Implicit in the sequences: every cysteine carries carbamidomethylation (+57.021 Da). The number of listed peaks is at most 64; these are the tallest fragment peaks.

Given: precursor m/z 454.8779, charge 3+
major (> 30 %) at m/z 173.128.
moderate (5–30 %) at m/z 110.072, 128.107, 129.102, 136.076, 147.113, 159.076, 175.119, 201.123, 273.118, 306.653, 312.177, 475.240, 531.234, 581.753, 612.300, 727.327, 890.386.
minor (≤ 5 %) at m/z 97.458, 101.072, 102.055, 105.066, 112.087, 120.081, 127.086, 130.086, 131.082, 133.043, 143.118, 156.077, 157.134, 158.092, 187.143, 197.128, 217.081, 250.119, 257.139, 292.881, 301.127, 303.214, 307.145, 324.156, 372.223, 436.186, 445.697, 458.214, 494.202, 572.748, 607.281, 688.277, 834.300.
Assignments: 175.12 (y1+); 312.18 (y2+); 475.24 (y3+); 612.30 (y4+); 306.65 (y4++); 727.33 (y5+); 890.39 (y6+); 445.70 (y6++); 531.23 (y8++); 581.75 (y9++); 201.12 (b2+); 158.09 (y1-NH3+); 458.21 (y3-NH3+); 494.20 (y7-NH3++); 572.75 (y9-H2O++); 436.19 (b8-NH3++); 173.13 (a2+); 131.08 (internal TG-CO); 159.08 (internal TG); 273.12 (internal TGN); 301.13 (internal HY); 110.07 (H immonium); 112.09 (R-NH3 immonium); 136.08 (Y immonium)
Rank 1: SITGNYDHYHR
P(correct): 0.99
PTMs: none
Error: +0.4 ppm
Bond coverage: 8 of 10
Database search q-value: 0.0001
Observed mass: 1361.612 Da
Residues whose order the peaks leave open: S1-I2, G4-N5

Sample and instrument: The study covers Aedes aegypti and Dengue virus. The sample was digested using trypsin.